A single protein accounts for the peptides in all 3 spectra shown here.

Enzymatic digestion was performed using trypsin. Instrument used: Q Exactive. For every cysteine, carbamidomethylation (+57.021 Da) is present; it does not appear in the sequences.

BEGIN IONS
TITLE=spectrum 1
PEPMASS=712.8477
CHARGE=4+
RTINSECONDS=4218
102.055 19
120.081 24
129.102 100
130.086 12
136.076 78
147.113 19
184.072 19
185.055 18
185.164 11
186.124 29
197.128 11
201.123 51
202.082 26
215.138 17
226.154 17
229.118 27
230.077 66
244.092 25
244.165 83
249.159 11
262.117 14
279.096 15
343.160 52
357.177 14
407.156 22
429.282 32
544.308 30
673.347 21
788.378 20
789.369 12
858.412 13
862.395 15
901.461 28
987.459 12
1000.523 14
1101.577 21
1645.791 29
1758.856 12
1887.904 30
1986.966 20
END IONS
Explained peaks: y1 (147.113); y2 (244.165); y4 (429.282); y5 (544.308); y6 (673.347); y7 (788.378); y8 (901.461); y9 (1000.523); y10 (1101.577); y15 (1645.791); y16 (1758.856); y17 (1887.904); y18 (1986.966); b2 (230.077); b3 (343.160); b7 (862.395); y1-H2O (129.102); y1-NH3 (130.086); y2-H2O (226.154); a2 (202.082); GK internal (186.124); TV internal (201.123); DI internal (229.118); DQ internal (244.092); YD internal (279.096); DQL internal (357.177); YDQ internal (407.156); E immonium (102.055); Y immonium (136.076)
Putative IDs:
1. NDIYDQLVELDDEGKTVLDEN(deam)GKPK	99%

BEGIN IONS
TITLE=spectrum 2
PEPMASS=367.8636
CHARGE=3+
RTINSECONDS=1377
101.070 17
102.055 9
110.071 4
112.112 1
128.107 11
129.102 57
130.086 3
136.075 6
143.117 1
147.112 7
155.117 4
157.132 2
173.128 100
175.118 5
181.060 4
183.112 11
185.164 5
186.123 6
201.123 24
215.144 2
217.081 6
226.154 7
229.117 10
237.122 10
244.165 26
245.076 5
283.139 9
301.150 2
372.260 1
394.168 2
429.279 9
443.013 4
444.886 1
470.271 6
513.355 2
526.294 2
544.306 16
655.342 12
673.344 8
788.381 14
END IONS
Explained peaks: y1 (147.112); y2 (244.165); y3 (372.260); y4 (429.279); y4++ (215.144); y5 (544.306); y6 (673.344); y7 (788.381); b2 (201.123); y1-H2O (129.102); y1-NH3 (130.086); y2-H2O (226.154); y6-H2O (655.342); b2-H2O (183.112); a2 (173.128); GK internal (186.123); DE-CO internal (217.081); LD internal (229.117); DE internal (245.076); N(deam)GK internal (301.150); E immonium (102.055)
Putative IDs:
1. TVLDEN(deam)GKPK	99%

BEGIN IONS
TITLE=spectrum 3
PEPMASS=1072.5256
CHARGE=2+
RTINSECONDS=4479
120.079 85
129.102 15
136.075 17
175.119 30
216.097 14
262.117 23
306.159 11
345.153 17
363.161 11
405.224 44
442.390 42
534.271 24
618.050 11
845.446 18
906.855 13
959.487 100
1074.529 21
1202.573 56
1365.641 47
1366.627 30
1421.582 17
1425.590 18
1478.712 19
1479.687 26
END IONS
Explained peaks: y1 (175.119); y2 (306.159); y3 (405.224); y4 (534.271); y7 (845.446); y8 (959.487); y9 (1074.529); y10 (1202.573); y11 (1365.641); y12 (1478.712); b13-H2O (1479.687); a2 (129.102); NT internal (216.097); FN internal (262.117); FNT-H2O internal (345.153); FNT internal (363.161); F immonium (120.079); Y immonium (136.075)
Putative IDs:
1. GVFNTFLYQDNPTLEVMR	99%

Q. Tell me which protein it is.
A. Solute-binding protein family 5 domain-containing protein (HMPREF9195_01701, A0AA87NNS8, Treponema medium).

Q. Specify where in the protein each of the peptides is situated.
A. GVFNTFLYQDNPTLEVMR (71-88), NDIYDQLVELDDEGKTVLDENGKPK (295-319), TVLDENGKPK (310-319).

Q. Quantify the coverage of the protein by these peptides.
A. The coverage comes to 43 of 613 residues, or 7%.